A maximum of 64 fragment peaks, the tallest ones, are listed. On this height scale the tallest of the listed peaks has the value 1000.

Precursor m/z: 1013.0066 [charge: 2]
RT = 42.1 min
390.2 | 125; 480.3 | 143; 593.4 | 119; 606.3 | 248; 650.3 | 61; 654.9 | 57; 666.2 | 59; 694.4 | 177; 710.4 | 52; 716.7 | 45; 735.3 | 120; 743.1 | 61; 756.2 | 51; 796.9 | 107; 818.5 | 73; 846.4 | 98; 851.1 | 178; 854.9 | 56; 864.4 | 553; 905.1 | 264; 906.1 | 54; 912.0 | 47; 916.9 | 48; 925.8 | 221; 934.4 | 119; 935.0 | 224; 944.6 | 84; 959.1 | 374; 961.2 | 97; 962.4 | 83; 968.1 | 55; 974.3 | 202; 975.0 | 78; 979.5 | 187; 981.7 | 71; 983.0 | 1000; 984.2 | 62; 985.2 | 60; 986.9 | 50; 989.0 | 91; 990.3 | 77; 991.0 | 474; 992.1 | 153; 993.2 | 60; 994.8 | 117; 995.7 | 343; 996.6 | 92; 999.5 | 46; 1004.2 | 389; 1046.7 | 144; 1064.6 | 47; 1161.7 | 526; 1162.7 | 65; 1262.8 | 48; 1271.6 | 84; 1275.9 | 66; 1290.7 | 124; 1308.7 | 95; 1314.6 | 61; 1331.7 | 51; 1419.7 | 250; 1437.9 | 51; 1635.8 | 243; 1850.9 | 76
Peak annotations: 390.2 is y3, 606.3 is y5, 735.3 is y6, 864.4 is y7, 979.5 is y8, 1331.7 is y11, 854.9 is y14 2+, 480.3 is b2, 593.4 is b3, 694.4 is b4, 1046.7 is b7, 1161.7 is b8, 1290.7 is b9, 1419.7 is b10, 710.4 is b10 2+, 1635.8 is b12, 818.5 is b12 2+, 1850.9 is b14, 846.4 is y7-H2O, 1314.6 is y11-NH3, 1004.2 is precursor-H2O 2+, 1162.7 is b8 13C
Likeliest peptide: (+229.16)-SYLTPVRDEESESQR
Confidence: 99%
Modifications: a TMT 6/10/11-plex tag on the N-terminus
Monoisotopic mass: 2024.0014 Da
Precursor mass error: -1.3 ppm
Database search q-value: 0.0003
From protein: Protein phosphatase 1 regulatory subunit 12A (PPP1R12A, O14974)

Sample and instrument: In terms of species, the sample is from Homo sapiens. Sample conditions: fraction: 17. Digestion of the proteins employed trypsin. Mass spectrometer Orbitrap Fusion Lumos, fragmentation CID. Fragments were measured at unit resolution, so match them within 0.5 m/z.